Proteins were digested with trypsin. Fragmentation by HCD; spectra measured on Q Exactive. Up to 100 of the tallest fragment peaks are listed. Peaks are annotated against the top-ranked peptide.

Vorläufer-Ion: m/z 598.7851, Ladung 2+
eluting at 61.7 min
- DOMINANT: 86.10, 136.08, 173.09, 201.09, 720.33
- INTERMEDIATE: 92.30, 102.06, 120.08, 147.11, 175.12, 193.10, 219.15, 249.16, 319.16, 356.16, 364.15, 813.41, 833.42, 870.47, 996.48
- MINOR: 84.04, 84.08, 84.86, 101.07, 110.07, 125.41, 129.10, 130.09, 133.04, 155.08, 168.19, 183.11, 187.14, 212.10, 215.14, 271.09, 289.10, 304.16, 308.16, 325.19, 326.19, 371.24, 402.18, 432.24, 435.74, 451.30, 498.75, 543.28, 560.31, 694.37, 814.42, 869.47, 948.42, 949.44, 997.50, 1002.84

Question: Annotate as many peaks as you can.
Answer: 147.11 (y_1); 319.16 (y_3); 432.24 (y_4); 560.31 (y_5); 720.33 (y_6); 833.42 (y_7); 996.48 (y_8); 498.75 (y_8++); 201.09 (b_2); 364.15 (b_3); 129.10 (y_1-H2O); 130.09 (y_1-NH3); 543.28 (y_5-NH3); 173.09 (a_2); 289.10 (int. C(cam)Q); 402.18 (int. LC(cam)Q); 84.04 (imm(E-H2O)); 84.08 (imm(K-NH3)); 86.10 (imm(L/I)); 101.07 (imm(Q)); 102.06 (imm(E)); 133.04 (imm(C(cam))); 136.08 (imm(Y))

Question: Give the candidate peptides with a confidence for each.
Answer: AEYLC(cam)QIGDK (0.99)

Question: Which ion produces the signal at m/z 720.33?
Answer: Ion: y_6. m/z: 720.33. Corresponds to the last 6 residues (CQIGDK), charge 1+.

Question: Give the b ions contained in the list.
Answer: b2 and b3.